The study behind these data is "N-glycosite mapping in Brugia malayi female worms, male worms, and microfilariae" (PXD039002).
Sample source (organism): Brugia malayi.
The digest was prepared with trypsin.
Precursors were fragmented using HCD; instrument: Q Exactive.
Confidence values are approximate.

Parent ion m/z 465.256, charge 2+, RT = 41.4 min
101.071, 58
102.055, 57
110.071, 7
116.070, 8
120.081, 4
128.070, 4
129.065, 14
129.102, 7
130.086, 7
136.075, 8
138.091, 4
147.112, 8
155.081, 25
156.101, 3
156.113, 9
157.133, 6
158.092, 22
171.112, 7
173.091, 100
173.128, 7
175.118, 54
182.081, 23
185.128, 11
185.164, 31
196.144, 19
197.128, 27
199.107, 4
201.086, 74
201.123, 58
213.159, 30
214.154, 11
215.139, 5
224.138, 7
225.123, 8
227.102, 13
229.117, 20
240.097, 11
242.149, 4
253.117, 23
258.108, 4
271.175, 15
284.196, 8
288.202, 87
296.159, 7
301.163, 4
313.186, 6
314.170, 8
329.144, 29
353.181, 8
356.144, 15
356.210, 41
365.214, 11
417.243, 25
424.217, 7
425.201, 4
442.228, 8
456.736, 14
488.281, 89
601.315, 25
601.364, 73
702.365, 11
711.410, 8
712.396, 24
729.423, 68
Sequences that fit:
1. AEQLAEIR | 99%
Modified residues: none | Chemical formula: C39H68N12O14 | Intensity explained: 67% | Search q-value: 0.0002 | Protein match: 60S ribosomal protein L11, putative (Bm13718, A0A0J9Y7T7) | Protein positions: 4-11 | Residues whose order the peaks leave open: A1-E2
Annotation:
101.07 → Imm-Q
102.06 → Imm-E
157.13 → internal LA-CO
158.09 → y1-NH3
173.09 → a2
175.12 → y1
185.13 → internal LA
201.09 → b2
214.15 → internal QL-CO
240.10 → internal EQ-H2O
242.15 → internal QL
258.11 → internal EQ
271.18 → y2-NH3
288.20 → y2
296.16 → internal LAE-H2O
313.19 → internal QLA
314.17 → internal LAE
329.14 → b3
356.21 → y6-H2O²⁺
365.21 → y6²⁺
417.24 → y3
424.22 → b4-H2O
425.20 → b4-NH3
442.23 → b4
456.74 → precursor-NH3²⁺
488.28 → y4
601.36 → y5
711.41 → y6-H2O
712.40 → y6-NH3
729.42 → y6